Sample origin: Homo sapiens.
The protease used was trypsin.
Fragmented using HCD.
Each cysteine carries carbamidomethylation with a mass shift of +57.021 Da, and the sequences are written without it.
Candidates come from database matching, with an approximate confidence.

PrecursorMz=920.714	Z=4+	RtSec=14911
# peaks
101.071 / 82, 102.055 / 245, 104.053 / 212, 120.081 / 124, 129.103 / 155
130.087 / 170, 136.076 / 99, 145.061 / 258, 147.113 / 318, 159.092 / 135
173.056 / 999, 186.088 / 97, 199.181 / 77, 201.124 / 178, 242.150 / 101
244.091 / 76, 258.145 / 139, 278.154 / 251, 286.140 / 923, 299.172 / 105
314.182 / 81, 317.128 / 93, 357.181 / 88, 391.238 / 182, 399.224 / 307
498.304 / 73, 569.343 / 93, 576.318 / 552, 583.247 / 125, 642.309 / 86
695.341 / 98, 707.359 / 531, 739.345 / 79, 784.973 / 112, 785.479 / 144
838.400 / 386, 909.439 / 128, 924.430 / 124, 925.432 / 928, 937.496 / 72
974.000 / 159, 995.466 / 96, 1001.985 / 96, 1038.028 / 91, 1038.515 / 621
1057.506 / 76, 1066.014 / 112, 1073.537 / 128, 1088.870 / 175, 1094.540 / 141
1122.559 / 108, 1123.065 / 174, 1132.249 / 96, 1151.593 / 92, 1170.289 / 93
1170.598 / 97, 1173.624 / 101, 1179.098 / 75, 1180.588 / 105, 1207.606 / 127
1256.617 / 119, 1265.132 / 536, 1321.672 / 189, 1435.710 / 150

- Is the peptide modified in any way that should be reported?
  Yes. Modification list: carbamylation on the N-terminus.

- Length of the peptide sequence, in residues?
  Residues: 33.

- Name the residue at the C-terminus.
  That is lysine (K).

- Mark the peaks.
  b1 (173.056) | y8 (925.432) | b2 (286.140) | y9 (1038.515) | y5 (576.318) | b23++ (1265.132) | y6 (707.359) | y7 (838.400) | y1 (147.113) | b3 (399.224) | a1 (145.061) | y2 (278.154) | imm(E) (102.055) | imm(M) (104.053) | b24++ (1321.672) | y3 (391.238) | internal-VT (201.124) | y21++ (1123.065) | y1-NH3 (130.087) | b17++ (974.000) | y1-H2O (129.103) | b12 (1435.710) | y30+++ (1094.540) | a2 (258.145) | y20++ (1073.537) | b10 (1207.606) | internal-PQGGQD (583.247) | b23-NH3++ (1256.617) | internal-GQL (299.172) | y22++ (1180.588) | internal-IQ (242.150) | internal-AN (186.088) | internal-MGQ (317.128) | y10 (1151.593) | b5 (642.309) | imm(Q) (101.071) | internal-QD (244.091) | b8-H2O (937.496)

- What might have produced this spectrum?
  (+43.01)-EIIQDVTLHDLDVANARPQGGQDILSMMGQLMK (firm, 99%)

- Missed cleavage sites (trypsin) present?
  No, none.

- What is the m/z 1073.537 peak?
  The signal at m/z 1073.537 is annotated y20++: the last 20 residues (ANARPQGGQDILSMMGQLMK), charge 2+.

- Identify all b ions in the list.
  b1, b2, b3, b5, b10, b12, b17, b23 and b24.

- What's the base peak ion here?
  m/z 173.056 is due to b1, that is, the first residue (E), charge 1+.